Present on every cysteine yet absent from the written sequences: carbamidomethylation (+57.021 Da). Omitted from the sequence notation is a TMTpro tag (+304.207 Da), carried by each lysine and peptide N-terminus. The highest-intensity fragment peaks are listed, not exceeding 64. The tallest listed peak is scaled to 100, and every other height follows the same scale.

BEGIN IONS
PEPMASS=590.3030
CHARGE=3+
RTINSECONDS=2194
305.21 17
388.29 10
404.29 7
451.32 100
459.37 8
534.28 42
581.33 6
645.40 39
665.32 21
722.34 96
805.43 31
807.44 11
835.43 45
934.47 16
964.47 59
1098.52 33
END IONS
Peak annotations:
451.32	y1 +K
645.40	y3 +GH
805.43	y4 +C
934.47	y5 +E
534.28	b2 +ND
665.32	b3 +M
722.34	b4 +G
835.43	b5 +L
964.47	b6 +E
305.21	tag ion
Ranked matches:
1. NDMGLECGHK, very strong, 99%
Formula: C61[13C]14H123N17[15N]4O23S2
Mass error: -1.2 ppm
Explained intensity: 86%
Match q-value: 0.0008
Protein's organism: Homo sapiens
Measured neutral mass: 1767.887 Da

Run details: Derived from Homo sapiens. Digested with trypsin. These spectra were measured on Q Exactive.